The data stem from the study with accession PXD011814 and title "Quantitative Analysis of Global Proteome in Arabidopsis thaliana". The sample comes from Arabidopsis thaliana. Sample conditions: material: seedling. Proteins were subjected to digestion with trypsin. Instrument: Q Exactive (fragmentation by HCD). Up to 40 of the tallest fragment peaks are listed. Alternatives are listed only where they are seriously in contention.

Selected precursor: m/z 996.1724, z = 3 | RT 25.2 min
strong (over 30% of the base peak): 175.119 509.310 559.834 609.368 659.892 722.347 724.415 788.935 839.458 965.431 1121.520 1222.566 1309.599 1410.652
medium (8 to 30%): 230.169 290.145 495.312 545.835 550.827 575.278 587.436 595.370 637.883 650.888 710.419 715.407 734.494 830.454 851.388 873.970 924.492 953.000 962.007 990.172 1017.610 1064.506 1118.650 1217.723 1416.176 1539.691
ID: (tmt)-K(tmt)FPGETVTEETSTGVNEFGVEDR - 0.99
Mods: a TMT 6/10/11-plex tag on the N-terminus and a TMT 6/10/11-plex tag on K1
Explained intensity: 88%
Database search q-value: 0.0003
Observed mass: 2985.495 Da
Interpreted peaks: y1 = 175.119; tag ion = 230.169; y2 = 290.145; b5²⁺ = 509.310; b6-H2O²⁺ = 550.827; b6²⁺ = 559.834; y5 = 575.278; b7²⁺ = 609.368; b8-H2O²⁺ = 650.888; b8²⁺ = 659.892; b9-H2O²⁺ = 715.407; y6 = 722.347; b9²⁺ = 724.415; b2 = 734.494; b10²⁺ = 788.935; b11-H2O²⁺ = 830.454; b11²⁺ = 839.458; y7 = 851.388; b12-H2O²⁺ = 873.970; b13-H2O²⁺ = 924.492; b14-H2O²⁺ = 953.000; b14²⁺ = 962.007; y8 = 965.431; precursor-H2O³⁺ = 990.172; b5 = 1017.610; y9 = 1064.506; b6 = 1118.650; y10 = 1121.520; b7 = 1217.723; y11 = 1222.566; y12 = 1309.599; y13 = 1410.652; y14 = 1539.691